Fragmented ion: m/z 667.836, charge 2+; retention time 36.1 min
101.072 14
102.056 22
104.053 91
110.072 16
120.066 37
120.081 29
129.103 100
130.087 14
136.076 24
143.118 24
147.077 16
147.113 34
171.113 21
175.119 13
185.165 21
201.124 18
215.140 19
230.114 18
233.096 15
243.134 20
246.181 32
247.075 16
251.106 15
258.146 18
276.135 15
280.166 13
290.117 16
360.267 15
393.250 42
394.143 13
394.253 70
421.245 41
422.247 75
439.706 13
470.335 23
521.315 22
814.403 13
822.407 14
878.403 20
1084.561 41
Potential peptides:
1. KIAVGIDNESGMT [0.60]
Precursor neutral mass: 1333.657 Da
Identified fragments:
imm(M): 104.05
b(11): 1084.56
y(1): 120.07
y(1)-18: 102.06
y(3)-18: 290.12
y(2)-18: 233.10
y(2): 251.11

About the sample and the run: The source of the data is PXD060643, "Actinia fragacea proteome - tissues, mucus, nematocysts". Species: Actinia fragacea. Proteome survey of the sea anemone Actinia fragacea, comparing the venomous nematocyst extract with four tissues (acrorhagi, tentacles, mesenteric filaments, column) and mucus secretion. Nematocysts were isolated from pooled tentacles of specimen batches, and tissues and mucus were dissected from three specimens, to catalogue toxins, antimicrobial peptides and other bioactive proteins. The sample: extract: SDT buffer protein extract, trypsin digest. The digest was prepared with trypsin. Fragmentation: HCD; instrument: Q Exactive HF.